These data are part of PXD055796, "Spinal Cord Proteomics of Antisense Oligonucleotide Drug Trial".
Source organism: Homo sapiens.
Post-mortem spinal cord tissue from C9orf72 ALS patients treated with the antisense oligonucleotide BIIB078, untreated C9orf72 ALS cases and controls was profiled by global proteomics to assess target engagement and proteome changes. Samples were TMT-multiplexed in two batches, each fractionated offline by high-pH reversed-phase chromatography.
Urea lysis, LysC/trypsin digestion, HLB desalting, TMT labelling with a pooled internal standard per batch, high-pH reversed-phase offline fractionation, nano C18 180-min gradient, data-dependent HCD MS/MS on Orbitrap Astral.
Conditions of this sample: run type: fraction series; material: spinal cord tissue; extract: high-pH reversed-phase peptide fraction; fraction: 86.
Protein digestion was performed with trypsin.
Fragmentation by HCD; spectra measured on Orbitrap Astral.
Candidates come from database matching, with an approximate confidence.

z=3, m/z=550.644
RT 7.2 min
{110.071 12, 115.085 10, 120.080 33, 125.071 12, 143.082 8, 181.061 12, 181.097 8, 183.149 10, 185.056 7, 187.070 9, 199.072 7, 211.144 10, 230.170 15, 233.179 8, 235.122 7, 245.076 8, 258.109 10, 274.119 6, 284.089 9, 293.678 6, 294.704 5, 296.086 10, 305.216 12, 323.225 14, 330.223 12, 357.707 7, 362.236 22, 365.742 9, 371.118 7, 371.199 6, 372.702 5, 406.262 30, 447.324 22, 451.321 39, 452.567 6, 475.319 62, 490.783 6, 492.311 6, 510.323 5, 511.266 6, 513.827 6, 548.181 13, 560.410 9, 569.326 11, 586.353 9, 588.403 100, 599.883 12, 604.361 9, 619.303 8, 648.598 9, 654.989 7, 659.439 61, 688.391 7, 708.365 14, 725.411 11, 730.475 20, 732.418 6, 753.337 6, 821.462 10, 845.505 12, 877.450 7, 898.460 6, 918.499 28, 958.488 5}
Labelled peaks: {"immonium F": 120.080, "tag ion": 305.216, "b1": 406.262, "a2": 475.319, "b3-H2O": 586.353, "b3": 604.361, "y6": 708.365, "b4": 732.418, "y8": 918.499}
Assignment: [+304.2071]-TPTQPLLESGFR [probable, 90%]
Molecular formula: C68[13C]7H121N17[15N]2O22
Calculated mass: 1648.9109 Da
Explained intensity: 23%
Protein match: Tensin-1 (TNS1, Q9HBL0)
Protein's organism: Homo sapiens